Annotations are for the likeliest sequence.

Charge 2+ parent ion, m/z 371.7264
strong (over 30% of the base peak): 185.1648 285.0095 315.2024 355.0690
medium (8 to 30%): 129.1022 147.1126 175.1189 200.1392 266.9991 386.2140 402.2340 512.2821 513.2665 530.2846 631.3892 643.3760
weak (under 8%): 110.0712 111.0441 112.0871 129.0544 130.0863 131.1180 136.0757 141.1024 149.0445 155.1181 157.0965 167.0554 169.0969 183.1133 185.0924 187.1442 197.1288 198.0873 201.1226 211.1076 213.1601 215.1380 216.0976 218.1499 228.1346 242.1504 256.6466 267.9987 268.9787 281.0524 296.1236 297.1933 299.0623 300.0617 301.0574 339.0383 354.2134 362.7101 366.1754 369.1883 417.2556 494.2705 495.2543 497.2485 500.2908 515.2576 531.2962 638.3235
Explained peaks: y1 = 147.1126, y2 = 218.1499, y3 = 315.2024, y4 = 402.2340, y6 = 643.3760, b2 = 213.1601, y1-H2O = 129.1022, y1-NH3 = 130.0863, y2-H2O = 200.1392, y2-NH3 = 201.1226, y3-H2O = 297.1933, y5-H2O = 512.2821, y5-NH3 = 513.2665, y5-H2O++ = 256.6466, a2 = 185.1648
Interpretation: VIQSPAK (almost certain)
Modified residues: none
Formula: C33H59N9O10
Theoretical neutral mass: 741.4385 Da
Observed mass: 741.438 Da
Residues whose order the peaks leave open: none

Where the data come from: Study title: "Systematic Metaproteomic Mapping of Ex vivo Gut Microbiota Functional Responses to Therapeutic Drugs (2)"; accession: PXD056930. Conditions of this sample: organism: human gut metagenome; material: feces (ex vivo cultured gut microbiota). Proteolytic enzyme: trypsin. The fragmentation method was HCD, and the measurements were made on Orbitrap Exploris 480.